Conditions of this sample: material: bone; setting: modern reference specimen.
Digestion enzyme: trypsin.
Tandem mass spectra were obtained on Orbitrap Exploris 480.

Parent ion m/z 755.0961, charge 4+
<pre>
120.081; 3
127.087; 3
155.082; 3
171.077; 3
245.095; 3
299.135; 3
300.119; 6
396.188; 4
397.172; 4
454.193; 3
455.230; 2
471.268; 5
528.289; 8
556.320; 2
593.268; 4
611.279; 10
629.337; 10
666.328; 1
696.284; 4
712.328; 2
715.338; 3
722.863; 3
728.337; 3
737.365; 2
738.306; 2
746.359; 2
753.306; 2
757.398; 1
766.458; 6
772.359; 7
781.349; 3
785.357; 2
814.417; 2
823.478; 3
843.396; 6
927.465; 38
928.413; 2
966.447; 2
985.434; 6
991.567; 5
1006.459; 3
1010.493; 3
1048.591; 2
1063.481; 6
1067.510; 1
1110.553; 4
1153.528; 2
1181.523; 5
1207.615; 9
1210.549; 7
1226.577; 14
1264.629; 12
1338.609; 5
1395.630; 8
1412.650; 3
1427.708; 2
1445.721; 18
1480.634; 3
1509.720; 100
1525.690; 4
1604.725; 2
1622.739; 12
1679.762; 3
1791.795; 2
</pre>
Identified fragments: imm F 120.081; a2 127.087; b2 155.082; internal P(ox)GQ 299.135; internal P(ox)GE 300.119; b5 396.188; internal PP(ox)GE 397.172; y10-H2O^2 455.230; y5 471.268; y6 528.289; b8-H2O 593.268; b8 611.279; y7 629.337; y8 757.398; b10 781.349; y9 814.417; y10 927.465; b12 1006.459; b13 1063.481; b14 1210.549; y13 1226.577; b15 1338.609; b16 1395.630; y15 1412.650; y16 1525.690; y17-H2O 1604.725; y17 1622.739; y18 1679.762; b20 1791.795
Best match: GPP(ox)GASGAP(ox)GPQGFQGPP(ox)GEP(ox)GEP(ox)GQTGPAGAR
Est. probability: 70%
Competing matches: n/a
Neutral mass: 3016.355 Da